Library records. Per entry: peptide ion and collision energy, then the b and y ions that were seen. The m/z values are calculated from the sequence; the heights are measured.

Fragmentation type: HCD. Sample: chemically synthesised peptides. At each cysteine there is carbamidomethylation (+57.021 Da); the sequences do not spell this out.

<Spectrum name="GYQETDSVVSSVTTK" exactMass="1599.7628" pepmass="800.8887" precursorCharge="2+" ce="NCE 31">
<mz_array>147.113 221.092 248.160 349.151 349.208 448.277 454.258 478.193 535.309 579.241 622.341 690.846 694.268 721.409 781.300 820.477 880.368 907.509 1022.536 1123.584 1252.627 1380.685</mz_array>
<intensity_array>12 45 22 46 58 20 1 18 30 10 97 2 3 100 4 36 4 55 66 93 66 6</intensity_array>
<ann>"y1" "b2" "y2" "b3" "y3" "y4" "y9^2" "b4" "y5" "b5" "y6" "y13^2" "b6" "y7" "b7" "y8" "b8" "y9" "y10" "y11" "y12" "y13"</ann>
</Spectrum>

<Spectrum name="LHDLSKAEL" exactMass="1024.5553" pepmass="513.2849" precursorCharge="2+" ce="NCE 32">
<mz_array>132.102 251.150 261.145 332.182 366.177 383.216 447.738 456.743 460.277 479.261 547.309 566.293 660.393 694.388 765.425 775.420 894.468 912.479</mz_array>
<intensity_array>6 82 3 2 26 4 17 100 9 8 11 6 7 3 3 22 2 3</intensity_array>
<ann>"y1" "b2" "y2" "y3" "b3" "b7^2" "b8^2" "y8^2" "y4" "b4" "y5" "b5" "y6" "b6" "b7" "y7" "b8" "y8"</ann>
</Spectrum>

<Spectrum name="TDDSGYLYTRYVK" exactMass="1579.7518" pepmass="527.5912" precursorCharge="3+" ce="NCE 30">
<mz_array>147.113 217.082 332.109 415.232 419.141 471.774 476.162 553.306 581.816 625.332 666.393 682.846 740.359 829.457 942.541 1105.604 1162.625 1335.585</mz_array>
<intensity_array>3 87 21 3 2 8 3 13 35 54 11 100 66 32 27 4 6 2</intensity_array>
<ann>"y1" "b2" "b3" "y6^2" "b4" "y7^2" "b5" "y8^2" "y9^2" "y10^2" "y5" "y11^2" "y12^2" "y6" "y7" "y8" "y9" "b11"</ann>
</Spectrum>

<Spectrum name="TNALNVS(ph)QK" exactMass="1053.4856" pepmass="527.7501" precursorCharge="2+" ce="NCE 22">
<mz_array>147.113 216.098 275.171 287.135 400.219 442.170 477.226 514.262 541.238 613.330 655.281 768.365 839.402 953.445</mz_array>
<intensity_array>16 94 5 60 21 38 9 5 14 10 61 51 100 5</intensity_array>
<ann>"y1" "b2" "y2" "b3" "b4" "y3" "y8^2" "b5" "y4" "b6" "y5" "y6" "y7" "y8"</ann>
</Spectrum>

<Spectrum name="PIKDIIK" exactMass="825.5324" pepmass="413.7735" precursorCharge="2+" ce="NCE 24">
<mz_array>147.113 211.144 260.197 284.179 308.705 339.239 340.721 365.247 373.281 454.266 488.308 567.350 616.403 680.434 729.487</mz_array>
<intensity_array>38 25 5 2 1 5 3 5 13 16 13 20 100 29 45</intensity_array>
<ann>"y1" "b2" "y2" "b5^2" "y5^2" "b3" "b6^2" "y6^2" "y3" "b4" "y4" "b5" "y5" "b6" "y6"</ann>
</Spectrum>

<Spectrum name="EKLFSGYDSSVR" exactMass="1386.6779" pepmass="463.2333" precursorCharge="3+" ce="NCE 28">
<mz_array>175.119 224.629 258.145 274.187 282.143 361.219 363.674 371.229 448.251 518.297 563.278 605.329 629.825 662.351 726.342 783.363 825.414 870.395 940.441</mz_array>
<intensity_array>8 4 3 9 4 29 5 3 72 3 100 1 1 9 7 5 2 2 2</intensity_array>
<ann>"y1" "y4^2" "b2" "y2" "y5^2" "y3" "y6^2" "b3" "y4" "b4" "y5" "b5" "y11^2" "b6" "y6" "y7" "b7" "y8" "b8"</ann>
</Spectrum>

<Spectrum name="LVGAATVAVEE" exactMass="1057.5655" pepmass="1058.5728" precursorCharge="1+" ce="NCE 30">
<mz_array>213.160 270.181 277.103 341.218 376.171 412.255 513.303 546.277 612.372 683.409 782.477</mz_array>
<intensity_array>36 42 28 56 11 64 100 11 78 94 22</intensity_array>
<ann>"b2" "b3" "y2" "b4" "y3" "b5" "b6" "y5" "b7" "b8" "b9"</ann>
</Spectrum>

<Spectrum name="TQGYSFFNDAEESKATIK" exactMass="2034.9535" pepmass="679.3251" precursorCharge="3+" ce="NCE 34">
<mz_array>147.113 230.114 260.197 287.135 361.245 432.282 488.769 546.283 560.377 603.304 647.409 676.838 750.372 776.451 793.888 903.931 905.494 976.531 1091.558 1205.601 1352.669 1499.738</mz_array>
<intensity_array>64 100 18 41 21 31 11 9 13 19 34 50 24 30 36 25 42 57 38 56 36 11</intensity_array>
<ann>"y1" "b2" "y2" "b3" "y3" "y4" "y9^2" "y10^2" "y5" "y11^2" "y6" "y12^2" "y13^2" "y7" "y14^2" "y16^2" "y8" "y9" "y10" "y11" "y12" "y13"</ann>
</Spectrum>

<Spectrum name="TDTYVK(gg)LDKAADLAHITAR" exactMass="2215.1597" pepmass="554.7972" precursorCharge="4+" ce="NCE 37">
<mz_array>175.119 217.082 246.156 261.161 299.177 318.130 334.696 347.204 391.238 460.288 484.270 546.309 579.332 583.836 597.347 641.349 668.384 697.891 781.468 818.960 868.494 896.495 967.532 1038.569 1166.664 1281.691</mz_array>
<intensity_array>68 100 10 37 78 16 17 61 26 92 29 16 33 26 84 23 61 32 49 47 19 49 45 49 15 16</intensity_array>
<ann>"y1" "b2" "y2" "y7^3" "y5^2" "b3" "y6^2" "y3" "y7^2" "y4" "y9^2" "y14^3" "y15^3" "y11^2" "y5" "y12^2" "y6" "y13^2" "y7" "y14^2" "y15^2" "y8" "y9" "y10" "y11" "y12"</ann>
</Spectrum>

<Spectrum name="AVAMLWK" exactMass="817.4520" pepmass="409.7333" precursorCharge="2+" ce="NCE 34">
<mz_array>147.113 171.113 242.150 333.192 373.190 446.276 577.317 648.354 747.422</mz_array>
<intensity_array>39 57 12 100 2 33 13 46 1</intensity_array>
<ann>"y1" "b2" "b3" "y2" "b4" "y3" "y4" "y5" "y6"</ann>
</Spectrum>

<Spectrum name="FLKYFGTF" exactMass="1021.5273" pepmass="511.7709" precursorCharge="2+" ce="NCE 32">
<mz_array>166.086 261.160 267.134 552.318 756.408 762.382 857.456 875.466</mz_array>
<intensity_array>100 12 23 15 15 71 29 17</intensity_array>
<ann>"y1" "b2" "y2" "b4" "b6" "y6" "b7" "y7"</ann>
</Spectrum>

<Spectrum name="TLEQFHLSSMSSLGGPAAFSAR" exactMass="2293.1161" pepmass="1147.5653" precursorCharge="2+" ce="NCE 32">
<mz_array>175.119 215.139 246.156 333.188 344.182 472.240 480.257 551.294 619.309 622.331 719.383 756.367 776.405 833.426 838.415 869.452 911.949 946.510 956.484 975.978 1033.542 1040.500 1043.516 1120.575 1174.556 1251.615 1261.588 1338.647 1348.620 1425.679 1461.704 1518.726 1538.763 1575.747 1675.822 1743.837 1814.874 1822.891</mz_array>
<intensity_array>12 13 4 9 10 13 12 6 13 1 10 41 12 35 21 32 8 13 14 7 18 10 4 34 4 21 3 35 2 100 4 3 54 3 31 1 2 8</intensity_array>
<ann>"y1" "b2" "y2" "y3" "b3" "b4" "y4" "y5" "b5" "y6" "y7" "b6" "y8" "y9" "y17^2" "b7" "y18^2" "y10" "b8" "y19^2" "y11" "y20^2" "b9" "y12" "b10" "y13" "b11" "y14" "b12" "y15" "b13" "b14" "y16" "b15" "y17" "b17" "b18" "y18"</ann>
</Spectrum>

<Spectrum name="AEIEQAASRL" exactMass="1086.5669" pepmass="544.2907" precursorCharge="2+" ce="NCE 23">
<mz_array>132.102 201.087 288.203 314.171 323.188 375.235 387.709 443.214 444.251 446.272 478.743 517.309 571.272 642.309 645.368 713.346 774.410 887.495 956.480</mz_array>
<intensity_array>6 72 6 33 6 28 6 28 61 44 39 67 11 17 83 11 100 61 6</intensity_array>
<ann>"y1" "b2" "y2" "b3" "y6^2" "y3" "y7^2" "b4" "y8^2" "y4" "b9^2" "y5" "b5" "b6" "y6" "b7" "y7" "y8" "b9"</ann>
</Spectrum>